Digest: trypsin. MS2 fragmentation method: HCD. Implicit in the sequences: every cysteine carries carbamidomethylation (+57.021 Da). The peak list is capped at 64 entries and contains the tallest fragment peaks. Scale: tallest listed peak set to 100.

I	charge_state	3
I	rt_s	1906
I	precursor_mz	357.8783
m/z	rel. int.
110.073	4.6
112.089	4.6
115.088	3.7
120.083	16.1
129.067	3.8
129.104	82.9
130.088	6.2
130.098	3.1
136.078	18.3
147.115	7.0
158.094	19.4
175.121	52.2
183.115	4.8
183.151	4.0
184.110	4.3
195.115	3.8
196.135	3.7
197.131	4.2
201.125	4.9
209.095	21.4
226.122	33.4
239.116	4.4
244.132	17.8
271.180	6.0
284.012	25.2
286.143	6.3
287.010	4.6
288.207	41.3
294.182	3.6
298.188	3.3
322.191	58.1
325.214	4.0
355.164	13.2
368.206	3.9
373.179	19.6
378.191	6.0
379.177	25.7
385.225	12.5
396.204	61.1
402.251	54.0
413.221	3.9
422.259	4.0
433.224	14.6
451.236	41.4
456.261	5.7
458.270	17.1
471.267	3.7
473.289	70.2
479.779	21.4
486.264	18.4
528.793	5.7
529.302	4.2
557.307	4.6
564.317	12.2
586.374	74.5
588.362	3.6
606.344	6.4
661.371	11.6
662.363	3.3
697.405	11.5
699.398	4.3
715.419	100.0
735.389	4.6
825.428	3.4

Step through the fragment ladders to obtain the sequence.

Charge 3+ and m/z 357.8783 put the neutral mass of the precursor at 1070.613 Da.

y ladder (C-terminus first), start = water + proton (19.018):
y1 175.121: +156.103 = R
y2 288.207: +113.086 = L/I
y3 402.251: +114.044 = N
y4 473.289: +71.038 = A
y5 586.374: +113.085 = L/I
y6 715.419: +129.045 = E
The gap from the last y ion to the whole peptide (MH+) is 356.20, which corresponds to a gap that this step does not resolve

That gives <gap 356.20>ELANLR; these steps do not settle the rest. Any L could be I.

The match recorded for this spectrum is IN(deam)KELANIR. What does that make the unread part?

356.20: IN(deam)K, 356.206 by calculation
Its calculated mass is 1070.608 Da, and the precursor gives 1070.613.

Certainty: 99%
Annotation: 112.089 -> imm R-NH3, 158.094 -> y1-NH3, 175.121 -> y1, 201.125 -> a2, 244.132 -> internal-N(deam)K, 271.180 -> y2-NH3, 288.207 -> y2, 355.164 -> internal-N(deam)KE-H2O, 373.179 -> internal-N(deam)KE, 385.225 -> y3-NH3, 402.251 -> y3, 422.259 -> y7++, 456.261 -> y4-NH3, 458.270 -> a4, 471.267 -> y8-NH3++, 473.289 -> y4, 479.779 -> y8++, 486.264 -> b4, 586.374 -> y5, 697.405 -> y6-H2O, 715.419 -> y6